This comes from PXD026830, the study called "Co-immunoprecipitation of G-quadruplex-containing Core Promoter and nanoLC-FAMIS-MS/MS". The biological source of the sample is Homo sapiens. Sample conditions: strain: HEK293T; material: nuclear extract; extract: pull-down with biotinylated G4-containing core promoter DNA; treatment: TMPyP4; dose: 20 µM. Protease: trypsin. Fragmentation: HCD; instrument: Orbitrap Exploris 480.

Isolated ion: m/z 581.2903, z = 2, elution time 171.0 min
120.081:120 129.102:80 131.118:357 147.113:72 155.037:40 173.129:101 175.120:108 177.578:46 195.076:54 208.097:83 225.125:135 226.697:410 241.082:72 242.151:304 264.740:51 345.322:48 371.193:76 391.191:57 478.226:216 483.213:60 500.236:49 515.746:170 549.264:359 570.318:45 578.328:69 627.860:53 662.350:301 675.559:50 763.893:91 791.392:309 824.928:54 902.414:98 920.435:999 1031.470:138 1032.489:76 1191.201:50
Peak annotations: y1 175.12 | b2-17 225.13 | b2 242.15 | b3 371.19 | y3 391.19 | y4 478.23 | b4-17 483.21 | b4 500.24 | y9-18^2 515.75 | y5 549.26 | y6 662.35 | y7 791.39 | y8-18 902.41 | y8 920.44 | y9-17 1031.47
First choice: LQEELASSER
Match confidence: high
Mods: none
Calculated monoisotopic mass: 1160.5673 Da
Error: -1.1 ppm
Matched intensity: 63%
Bonds covered: 7 of 9
Precursor neutral mass: 1160.566 Da
Termini: one end was not made by the enzyme